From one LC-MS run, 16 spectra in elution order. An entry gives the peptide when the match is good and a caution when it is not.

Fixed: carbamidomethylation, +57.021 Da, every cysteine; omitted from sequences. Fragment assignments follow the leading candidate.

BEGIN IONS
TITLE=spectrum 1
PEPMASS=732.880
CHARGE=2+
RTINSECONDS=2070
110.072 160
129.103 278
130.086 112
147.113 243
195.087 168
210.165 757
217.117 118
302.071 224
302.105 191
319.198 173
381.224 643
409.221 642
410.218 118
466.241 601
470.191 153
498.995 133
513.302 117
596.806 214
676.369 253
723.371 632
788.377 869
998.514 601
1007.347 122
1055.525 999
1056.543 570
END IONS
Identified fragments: 147.113 = y1 | 319.198 = y3 | 788.377 = y7 | 998.514 = y9 | 1055.525 = y10 | 596.806 = y11++ | 409.221 = b4 | 466.241 = b5 | 676.369 = b7 | 129.103 = y1-H2O | 130.086 = y1-NH3 | 381.224 = a4 | 723.371 = parent-H2O++ | 195.087 = GH internal | 470.191 = PEQD internal | 110.072 = immonium H
Top hit: LTGHGPLPEQDTAK as its M+1 isotope
Match confidence: 0.90
Other possibilities: none
Observed mass: 1463.745 Da (M+1 peak)

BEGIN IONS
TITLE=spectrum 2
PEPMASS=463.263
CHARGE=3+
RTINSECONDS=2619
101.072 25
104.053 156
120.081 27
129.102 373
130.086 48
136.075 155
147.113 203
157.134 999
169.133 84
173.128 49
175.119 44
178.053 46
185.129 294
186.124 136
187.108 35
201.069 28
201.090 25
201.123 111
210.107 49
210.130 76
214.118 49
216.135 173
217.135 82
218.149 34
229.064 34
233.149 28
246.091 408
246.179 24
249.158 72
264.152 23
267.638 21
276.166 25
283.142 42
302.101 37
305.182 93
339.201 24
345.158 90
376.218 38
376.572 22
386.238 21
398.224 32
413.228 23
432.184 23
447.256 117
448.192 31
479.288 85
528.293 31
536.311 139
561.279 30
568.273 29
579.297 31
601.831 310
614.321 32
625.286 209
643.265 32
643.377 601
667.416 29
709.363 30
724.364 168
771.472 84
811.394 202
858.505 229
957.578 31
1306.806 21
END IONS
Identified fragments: 147.113 = y1 | 218.149 = y2 | 305.182 = y3 | 376.218 = y4 | 447.256 = y5 | 643.377 = y7 | 771.472 = y8 | 386.238 = y8++ | 858.505 = y9 | 957.578 = y10 | 479.288 = y10++ | 536.311 = y11++ | 601.831 = y12++ | 185.129 = b2 | 129.102 = y1-H2O | 130.086 = y1-NH3 | 201.123 = y2-NH3 | 157.134 = a2 | 186.124 = NV-CO internal | 187.108 = VS internal | 214.118 = NV internal | 216.135 = SK internal | 246.091 = MN internal | 339.201 = PVAA internal | 345.158 = MNV internal | 104.053 = immonium M
Top hit: AIMNVSKPVAASAK as its M+1 isotope
Match confidence: 0.99
Other possibilities: none
Observed mass: 1386.767 Da (M+1 peak)

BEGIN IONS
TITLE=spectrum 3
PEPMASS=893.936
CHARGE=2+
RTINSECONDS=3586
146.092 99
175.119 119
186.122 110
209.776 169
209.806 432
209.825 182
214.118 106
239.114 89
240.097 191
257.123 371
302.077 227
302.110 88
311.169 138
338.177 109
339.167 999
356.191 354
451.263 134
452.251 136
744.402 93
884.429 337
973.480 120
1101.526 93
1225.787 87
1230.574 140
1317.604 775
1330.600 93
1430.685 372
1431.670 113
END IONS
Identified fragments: 175.119 = y1 | 744.402 = y6 | 973.480 = y8 | 1101.526 = y9 | 1230.574 = y10 | 1317.604 = y11 | 1430.685 = y12 | 257.123 = b2 | 356.191 = b3 | 239.114 = b2-H2O | 240.097 = b2-NH3 | 338.177 = b3-H2O | 339.167 = b3-NH3 | 451.263 = b4-H2O | 452.251 = b4-NH3 | 884.429 = parent-H2O++
Top hit: QQVISEQNDNNDLLR as its M+1 isotope
Match confidence: 0.99
Other possibilities: none
Observed mass: 1785.857 Da (M+1 peak)

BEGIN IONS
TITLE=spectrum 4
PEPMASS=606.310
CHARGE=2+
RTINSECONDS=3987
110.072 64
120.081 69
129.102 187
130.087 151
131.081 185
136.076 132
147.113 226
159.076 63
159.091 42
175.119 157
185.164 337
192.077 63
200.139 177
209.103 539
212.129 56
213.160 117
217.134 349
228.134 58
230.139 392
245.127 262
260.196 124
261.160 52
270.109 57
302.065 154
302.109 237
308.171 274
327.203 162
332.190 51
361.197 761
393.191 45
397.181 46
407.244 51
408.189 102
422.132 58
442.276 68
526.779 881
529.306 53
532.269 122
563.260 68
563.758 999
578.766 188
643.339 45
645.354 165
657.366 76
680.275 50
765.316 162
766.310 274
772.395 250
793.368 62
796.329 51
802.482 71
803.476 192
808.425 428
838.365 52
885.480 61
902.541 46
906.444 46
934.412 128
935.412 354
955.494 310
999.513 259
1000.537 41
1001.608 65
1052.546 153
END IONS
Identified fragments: 147.113 = y1 | 332.190 = y3 | 532.269 = y5 | 645.354 = y6 | 808.425 = y7 | 955.494 = y8 | 1052.546 = y9 | 526.779 = y9++ | 159.076 = b2 | 129.102 = y1-H2O | 130.087 = y1-NH3 | 200.139 = y2-H2O | 131.081 = a2 | 228.134 = a3 | 408.189 = PFY internal | 120.081 = immonium F | 136.076 = immonium Y
Top hit: SAPFYLEANAK as its M+1 isotope
Match confidence: 0.99
Other possibilities: none
Observed mass: 1210.605 Da (M+1 peak)

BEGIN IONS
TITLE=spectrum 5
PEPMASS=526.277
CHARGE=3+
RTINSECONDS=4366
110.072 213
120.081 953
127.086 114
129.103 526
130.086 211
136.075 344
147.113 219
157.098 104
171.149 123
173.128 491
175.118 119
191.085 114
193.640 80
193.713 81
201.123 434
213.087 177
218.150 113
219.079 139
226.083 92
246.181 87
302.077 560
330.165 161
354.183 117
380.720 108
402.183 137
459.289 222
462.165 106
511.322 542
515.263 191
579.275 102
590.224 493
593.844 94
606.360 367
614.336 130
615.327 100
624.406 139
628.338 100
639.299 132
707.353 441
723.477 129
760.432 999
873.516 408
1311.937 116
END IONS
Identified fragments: 147.113 = y1 | 246.181 = y2 | 760.432 = y6 | 380.720 = y6++ | 873.516 = y7 | 219.079 = b2 | 462.165 = b4 | 590.224 = b5 | 129.103 = y1-H2O | 130.086 = y1-NH3 | 191.085 = a2 | 515.263 = ITYH internal | 110.072 = immonium H | 136.075 = immonium Y
Top hit: M(ox)AENQLITYHLVK as its M+1 isotope
Match confidence: 0.99
Other possibilities: none
Observed mass: 1575.809 Da (M+1 peak)

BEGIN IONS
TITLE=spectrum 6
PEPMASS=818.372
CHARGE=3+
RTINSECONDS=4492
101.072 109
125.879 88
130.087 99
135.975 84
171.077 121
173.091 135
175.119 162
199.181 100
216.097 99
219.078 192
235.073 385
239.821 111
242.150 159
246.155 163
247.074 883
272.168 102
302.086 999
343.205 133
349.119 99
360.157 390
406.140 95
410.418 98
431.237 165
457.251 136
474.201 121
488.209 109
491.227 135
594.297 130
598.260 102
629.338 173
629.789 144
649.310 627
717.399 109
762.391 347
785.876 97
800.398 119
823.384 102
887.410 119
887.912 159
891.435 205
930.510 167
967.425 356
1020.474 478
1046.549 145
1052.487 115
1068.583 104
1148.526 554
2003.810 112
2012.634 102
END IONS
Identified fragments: 175.119 = y1 | 272.168 = y2 | 343.205 = y3 | 457.251 = y4 | 930.510 = y8 | 823.384 = y14++ | 887.410 = y16++ | 967.425 = y17++ | 1052.487 = y19++ | 235.073 = b2 | 349.119 = b3 | 406.140 = b4 | 171.077 = b2-CH4SO | 887.912 = y16++ isotope
Top hit: M(ox)SNGICGANEDGYHFINVNAPR as its M+1 isotope
Match confidence: 0.90
Other possibilities: none
Observed mass: 2452.094 Da (M+1 peak)

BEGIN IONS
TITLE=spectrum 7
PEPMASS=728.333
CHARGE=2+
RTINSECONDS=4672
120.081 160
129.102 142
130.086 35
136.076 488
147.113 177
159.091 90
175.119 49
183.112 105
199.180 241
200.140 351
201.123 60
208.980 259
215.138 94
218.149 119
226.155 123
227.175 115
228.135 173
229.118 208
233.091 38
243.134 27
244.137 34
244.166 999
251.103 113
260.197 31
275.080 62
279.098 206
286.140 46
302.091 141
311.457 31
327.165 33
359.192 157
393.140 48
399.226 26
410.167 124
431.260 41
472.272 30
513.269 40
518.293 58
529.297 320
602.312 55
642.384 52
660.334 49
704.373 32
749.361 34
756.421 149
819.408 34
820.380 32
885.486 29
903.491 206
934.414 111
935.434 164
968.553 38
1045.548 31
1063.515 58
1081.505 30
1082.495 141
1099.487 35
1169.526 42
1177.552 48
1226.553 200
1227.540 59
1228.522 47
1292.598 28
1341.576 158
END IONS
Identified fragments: 147.113 = y1 | 218.149 = y2 | 431.260 = y4 | 518.293 = y5 | 704.373 = y6 | 819.408 = y7 | 934.414 = y8 | 1081.505 = y9 | 229.118 = b2 | 286.140 = b3 | 129.102 = y1-H2O | 130.086 = y1-NH3 | 200.140 = y2-H2O | 201.123 = a2 | 120.081 = immonium F | 159.091 = immonium W
Top hit: IDGSFDDWSNVAK as its M+2 isotope
Match confidence: 0.99
Other possibilities: none
Observed mass: 1454.651 Da (M+2 peak)

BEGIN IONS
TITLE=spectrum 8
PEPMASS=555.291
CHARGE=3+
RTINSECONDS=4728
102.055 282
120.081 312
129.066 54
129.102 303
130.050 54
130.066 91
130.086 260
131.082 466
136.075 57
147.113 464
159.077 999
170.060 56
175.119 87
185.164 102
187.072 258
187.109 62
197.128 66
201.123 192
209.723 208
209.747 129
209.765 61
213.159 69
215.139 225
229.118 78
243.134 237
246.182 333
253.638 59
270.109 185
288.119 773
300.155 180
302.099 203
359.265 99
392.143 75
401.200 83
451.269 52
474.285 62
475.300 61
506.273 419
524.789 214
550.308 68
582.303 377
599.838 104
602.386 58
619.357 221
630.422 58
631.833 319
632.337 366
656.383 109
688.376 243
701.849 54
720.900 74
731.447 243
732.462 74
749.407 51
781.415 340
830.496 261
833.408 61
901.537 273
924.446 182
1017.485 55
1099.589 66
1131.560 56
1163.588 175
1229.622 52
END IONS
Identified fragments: 147.113 = y1 | 246.182 = y2 | 359.265 = y3 | 474.285 = y4 | 602.386 = y5 | 830.496 = y7 | 901.537 = y8 | 451.269 = y8++ | 524.789 = y9++ | 1163.588 = y10 | 582.303 = y10++ | 631.833 = y11++ | 688.376 = y12++ | 781.415 = y14++ | 159.077 = b2 | 288.119 = b3 | 401.200 = b4 | 129.102 = y1-H2O | 130.086 = y1-NH3 | 599.838 = y11-CH4SO++ | 656.383 = y12-CH4SO++ | 749.407 = y14-CH4SO++ | 270.109 = b3-H2O | 131.082 = a2 | 185.164 = LV-CO internal | 187.072 = GE internal | 201.123 = VE-CO internal | 213.159 = LV internal | 215.139 = EL-CO internal | 229.118 = VE internal | 243.134 = EL internal | 300.155 = GEL internal | 102.055 = immonium E | 632.337 = y11++ isotope
Top hit: TGELVDM(ox)AVEKDIVK as its M+1 isotope
Match confidence: 0.99
Other possibilities: none
Observed mass: 1662.851 Da (M+1 peak)

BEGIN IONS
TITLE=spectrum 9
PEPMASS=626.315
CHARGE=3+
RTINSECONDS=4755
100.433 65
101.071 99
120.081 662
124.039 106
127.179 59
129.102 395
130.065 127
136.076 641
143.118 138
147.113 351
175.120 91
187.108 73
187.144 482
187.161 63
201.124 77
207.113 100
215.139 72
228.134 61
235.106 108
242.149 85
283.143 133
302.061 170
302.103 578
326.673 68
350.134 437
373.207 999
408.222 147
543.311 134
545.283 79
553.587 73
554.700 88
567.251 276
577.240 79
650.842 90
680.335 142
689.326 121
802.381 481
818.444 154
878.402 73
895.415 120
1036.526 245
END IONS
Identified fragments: 147.113 = y1 | 373.207 = y3 | 187.108 = y3++ | 543.311 = y5 | 818.444 = y7 | 567.251 = b5 | 680.335 = b6 | 129.102 = y1-H2O | 878.402 = b8-NH3 | 201.124 = LS internal | 228.134 = NL internal | 101.071 = immonium Q | 120.081 = immonium F | 136.076 = immonium Y
Top hit: LHDSNLSQYFQGIPEK as its M+1 isotope
Match confidence: 0.90
Other possibilities: none
Observed mass: 1875.923 Da (M+1 peak)

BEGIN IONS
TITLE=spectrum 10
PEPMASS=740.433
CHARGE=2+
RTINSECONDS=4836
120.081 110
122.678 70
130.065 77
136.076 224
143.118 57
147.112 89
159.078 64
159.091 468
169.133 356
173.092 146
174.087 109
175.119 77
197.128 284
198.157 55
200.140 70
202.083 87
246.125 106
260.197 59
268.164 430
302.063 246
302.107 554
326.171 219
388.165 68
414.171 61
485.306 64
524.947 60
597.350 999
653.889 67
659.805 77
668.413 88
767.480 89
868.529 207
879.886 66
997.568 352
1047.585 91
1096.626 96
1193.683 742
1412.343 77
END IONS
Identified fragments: 147.112 = y1 | 260.197 = y2 | 668.413 = y6 | 767.480 = y7 | 868.529 = y8 | 997.568 = y9 | 1096.626 = y10 | 1193.683 = y11 | 597.350 = y11++ | 653.889 = y12++ | 173.092 = b2 | 268.164 = b3-H2O | 159.078 = TG internal | 169.133 = PV-CO internal | 197.128 = PV internal | 326.171 = PVE internal
Top hit: ATIPVETVTGHLLK as its M+1 isotope
Match confidence: 0.99
Other possibilities: none
Observed mass: 1478.851 Da (M+1 peak)

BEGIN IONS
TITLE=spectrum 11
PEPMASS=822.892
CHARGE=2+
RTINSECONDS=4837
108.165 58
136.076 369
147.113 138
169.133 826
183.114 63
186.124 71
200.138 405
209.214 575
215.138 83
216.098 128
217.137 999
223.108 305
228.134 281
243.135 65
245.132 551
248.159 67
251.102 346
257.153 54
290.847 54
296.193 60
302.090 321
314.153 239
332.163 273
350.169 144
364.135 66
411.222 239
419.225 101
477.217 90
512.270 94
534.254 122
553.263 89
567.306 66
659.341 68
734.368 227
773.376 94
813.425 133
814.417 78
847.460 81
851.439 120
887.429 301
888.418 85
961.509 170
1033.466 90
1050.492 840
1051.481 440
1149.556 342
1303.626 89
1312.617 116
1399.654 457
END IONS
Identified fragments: 147.113 = y1 | 248.159 = y2 | 411.222 = y3 | 512.270 = y4 | 659.341 = y5 | 773.376 = y6 | 887.429 = y7 | 1050.492 = y8 | 1149.556 = y9 | 1312.617 = y10 | 1399.654 = y11 | 245.132 = b2 | 332.163 = b3 | 1033.466 = y8-NH3 | 314.153 = b3-H2O | 477.217 = b4-H2O | 217.137 = a2 | 223.108 = SY-CO internal | 251.102 = SY internal | 350.169 = SYV internal | 136.076 = immonium Y
Top hit: LMSYVYNNFTYTK as its M+1 isotope
Match confidence: 0.99
Other possibilities: none
Observed mass: 1643.769 Da (M+1 peak)

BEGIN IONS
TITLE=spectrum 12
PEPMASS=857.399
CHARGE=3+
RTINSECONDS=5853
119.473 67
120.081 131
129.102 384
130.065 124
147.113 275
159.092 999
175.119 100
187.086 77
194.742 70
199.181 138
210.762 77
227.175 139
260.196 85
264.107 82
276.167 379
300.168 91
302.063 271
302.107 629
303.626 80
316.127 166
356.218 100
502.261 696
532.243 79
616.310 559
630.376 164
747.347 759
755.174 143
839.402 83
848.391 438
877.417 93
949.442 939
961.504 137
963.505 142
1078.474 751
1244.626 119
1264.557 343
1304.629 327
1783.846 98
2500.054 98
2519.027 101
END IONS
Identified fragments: 175.119 = y1 | 502.261 = y4 | 616.310 = y5 | 747.347 = y6 | 848.391 = y7 | 949.442 = y8 | 1078.474 = y9 | 1264.557 = y10 | 276.167 = b2 | 877.417 = b8 | 532.243 = b10++ | 1304.629 = b12 | 300.168 = LW internal | 316.127 = WE internal | 120.081 = immonium F | 159.092 = immonium W
Top hit: FKGLGEMNADQLWETTMNPETR as its M+2 isotope
Match confidence: 0.98
Other possibilities: none
Observed mass: 2569.175 Da (M+2 peak)

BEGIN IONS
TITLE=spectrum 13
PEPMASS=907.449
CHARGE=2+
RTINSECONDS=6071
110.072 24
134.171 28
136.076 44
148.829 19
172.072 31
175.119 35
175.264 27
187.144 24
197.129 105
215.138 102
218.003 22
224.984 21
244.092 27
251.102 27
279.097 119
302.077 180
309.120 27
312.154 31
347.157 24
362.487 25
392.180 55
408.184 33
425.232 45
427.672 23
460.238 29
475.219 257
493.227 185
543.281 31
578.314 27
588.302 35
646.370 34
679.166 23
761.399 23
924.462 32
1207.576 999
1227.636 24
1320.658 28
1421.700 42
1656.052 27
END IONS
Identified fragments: 175.119 = y1 | 646.370 = y5 | 761.399 = y6 | 924.462 = y7 | 1207.576 = y10 | 1320.658 = y11 | 1421.700 = y12 | 279.097 = b2 | 392.180 = b3 | 493.227 = b4 | 475.219 = b4-H2O | 588.302 = b5-H2O | 251.102 = a2 | 187.144 = IT-CO internal | 197.129 = IT-H2O internal | 215.138 = IT internal | 136.076 = immonium Y
Top hit: YDITLPADYDMNIIR as its M+1 isotope
Match confidence: 0.99
Other possibilities: none
Observed mass: 1812.883 Da (M+1 peak)

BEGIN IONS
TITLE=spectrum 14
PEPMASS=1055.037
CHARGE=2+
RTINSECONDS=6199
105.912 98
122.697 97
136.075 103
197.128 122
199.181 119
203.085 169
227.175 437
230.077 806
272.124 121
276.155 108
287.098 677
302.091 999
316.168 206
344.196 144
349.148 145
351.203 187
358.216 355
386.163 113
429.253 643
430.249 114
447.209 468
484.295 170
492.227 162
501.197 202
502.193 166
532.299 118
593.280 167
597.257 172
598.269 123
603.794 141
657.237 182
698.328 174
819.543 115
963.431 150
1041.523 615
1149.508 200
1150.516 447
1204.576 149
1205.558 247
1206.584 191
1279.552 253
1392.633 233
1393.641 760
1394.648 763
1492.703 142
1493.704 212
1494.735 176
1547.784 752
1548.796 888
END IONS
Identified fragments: 276.155 = y2 | 1041.523 = y9 | 1547.784 = y13 | 227.175 = b2 | 358.216 = b3 | 429.253 = b4 | 199.181 = a2 | 316.168 = LMA internal | 344.196 = PVF internal | 447.209 = LMAM internal | 136.075 = immonium Y | 1548.796 = y13 isotope
Top hit: LLMAMPVFYPQNQQAVEK as its M+2 isotope
Match confidence: 0.90
Other possibilities: none
Observed mass: 2108.059 Da (M+2 peak)

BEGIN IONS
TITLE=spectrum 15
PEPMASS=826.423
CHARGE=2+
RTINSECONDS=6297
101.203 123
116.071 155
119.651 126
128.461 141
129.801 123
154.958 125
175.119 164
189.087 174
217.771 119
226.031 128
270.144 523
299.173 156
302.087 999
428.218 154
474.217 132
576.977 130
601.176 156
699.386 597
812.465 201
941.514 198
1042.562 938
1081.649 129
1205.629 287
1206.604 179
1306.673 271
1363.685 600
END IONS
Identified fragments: 175.119 = y1 | 699.386 = y5 | 812.465 = y6 | 941.514 = y7 | 1042.562 = y8 | 1205.629 = y9 | 1306.673 = y10 | 1363.685 = y11 | 189.087 = b2 | 270.144 = b3-H2O | 428.218 = b5-H2O
Top hit: STVGTYTEIYTFLR as its M+1 isotope
Match confidence: 0.99
Other possibilities: none
Observed mass: 1650.831 Da (M+1 peak)

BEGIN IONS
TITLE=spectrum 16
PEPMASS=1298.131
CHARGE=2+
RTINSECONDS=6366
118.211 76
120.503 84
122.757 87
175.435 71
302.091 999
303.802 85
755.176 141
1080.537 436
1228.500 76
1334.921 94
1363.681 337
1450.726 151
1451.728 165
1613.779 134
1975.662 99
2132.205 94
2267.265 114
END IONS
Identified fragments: 1080.537 = y9 | 1363.681 = y12 | 1450.726 = y13 | 1613.779 = y14 | 1451.728 = y13 isotope
Top hit: GYLGDAYQLYSPSVPEYSLMNVK as its M+1 isotope
Match confidence: 0.60
Other possibilities: something unlisted - 0.40
Observed mass: 2594.247 Da (M+1 peak)

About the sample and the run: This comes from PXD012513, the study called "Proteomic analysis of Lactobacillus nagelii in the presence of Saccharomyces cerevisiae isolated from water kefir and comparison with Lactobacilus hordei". Enzyme: trypsin. Spectra were acquired by HCD fragmentation; the instrument was Q Exactive HF.